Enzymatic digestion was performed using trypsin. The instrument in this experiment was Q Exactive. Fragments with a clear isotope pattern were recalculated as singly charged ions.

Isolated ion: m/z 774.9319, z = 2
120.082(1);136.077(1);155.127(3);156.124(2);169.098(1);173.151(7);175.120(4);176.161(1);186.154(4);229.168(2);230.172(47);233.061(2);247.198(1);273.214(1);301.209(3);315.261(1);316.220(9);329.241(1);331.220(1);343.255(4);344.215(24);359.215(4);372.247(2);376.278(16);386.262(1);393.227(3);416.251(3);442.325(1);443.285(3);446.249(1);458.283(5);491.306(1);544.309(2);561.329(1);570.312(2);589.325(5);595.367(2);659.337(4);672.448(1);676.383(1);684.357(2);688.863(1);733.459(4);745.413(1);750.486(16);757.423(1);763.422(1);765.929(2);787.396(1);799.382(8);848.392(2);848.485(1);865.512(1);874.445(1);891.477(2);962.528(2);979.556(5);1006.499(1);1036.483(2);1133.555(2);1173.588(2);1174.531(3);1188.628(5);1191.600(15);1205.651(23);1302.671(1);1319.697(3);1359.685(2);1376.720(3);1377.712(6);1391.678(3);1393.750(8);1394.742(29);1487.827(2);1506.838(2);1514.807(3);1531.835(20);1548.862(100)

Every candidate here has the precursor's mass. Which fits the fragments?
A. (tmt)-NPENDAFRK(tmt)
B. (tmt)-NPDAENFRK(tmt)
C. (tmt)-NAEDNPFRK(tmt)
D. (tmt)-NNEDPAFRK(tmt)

Answer: A ((tmt)-NPENDAFRK(tmt)). Looking at matched b and y ions, we get 10 for A, 4 for B, 4 for C and 6 for D.

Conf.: high
Fragment ions: y1+ +K(tmt) (376.278), y4+ +AFR (750.486), y5+ +D (865.512), y6+ +N (979.556), y8+ +PE (1205.651), b1+ +(tmt)-N (344.215), b3+ +PE (570.312), b4+ +N (684.357), b5+ +D (799.382), b8+ +AFR (1173.588), y4-NH3+ (733.459), y5-NH3+ (848.485), y6-NH3+ (962.528), y8-NH3+ (1188.628), a1+ (316.220), p-H2O++ (765.929), p+ (1548.862), immonium F (120.082), intact tag (230.172)